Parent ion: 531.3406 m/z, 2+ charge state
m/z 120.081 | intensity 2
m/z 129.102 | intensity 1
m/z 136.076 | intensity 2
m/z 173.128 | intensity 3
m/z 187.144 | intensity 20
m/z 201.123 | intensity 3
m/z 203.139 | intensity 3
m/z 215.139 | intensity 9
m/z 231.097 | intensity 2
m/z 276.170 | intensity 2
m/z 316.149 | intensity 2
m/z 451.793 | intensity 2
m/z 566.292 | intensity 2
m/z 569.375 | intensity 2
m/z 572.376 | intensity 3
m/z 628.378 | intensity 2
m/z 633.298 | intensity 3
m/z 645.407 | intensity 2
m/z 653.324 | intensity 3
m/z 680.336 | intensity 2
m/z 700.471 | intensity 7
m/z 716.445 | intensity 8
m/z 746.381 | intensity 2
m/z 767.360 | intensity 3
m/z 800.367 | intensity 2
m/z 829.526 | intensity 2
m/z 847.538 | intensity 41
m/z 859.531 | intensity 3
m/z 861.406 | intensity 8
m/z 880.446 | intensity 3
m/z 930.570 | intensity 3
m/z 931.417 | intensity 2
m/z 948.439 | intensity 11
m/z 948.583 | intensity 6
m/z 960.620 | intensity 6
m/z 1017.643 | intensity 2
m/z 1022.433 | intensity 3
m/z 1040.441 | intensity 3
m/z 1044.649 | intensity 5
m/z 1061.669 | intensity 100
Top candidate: TLFKKIQAL (confident)
Modified residues: none | Elemental formula: C51H88N12O12 | Monoisotopic mass: 1060.6645 Da | Precursor error: +2.1 ppm | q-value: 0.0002 | Source protein: Coiled-coil domain-containing protein 6 (CCDC6, Q16204) | Position in protein: 115-123 | Organism: Homo sapiens | Measured neutral mass: 1060.667 Da
Peaks accounted for: 120.081 is immonium F; 187.144 is a2; 203.139 is y2; 215.139 is b2; 572.376 is y5; 700.471 is y6; 847.538 is y7; 859.531 is b7; 930.570 is b8; 960.620 is y8; 1061.669 is precursor

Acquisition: The sample is from Homo sapiens. The sample: strain: C8166; material: T cell line cells; treatment: HIV-1 IIIB infection; extract: HLA class I-bound peptides (W6/32 immunoprecipitation). Protease: none. The instrument was Orbitrap Fusion Lumos.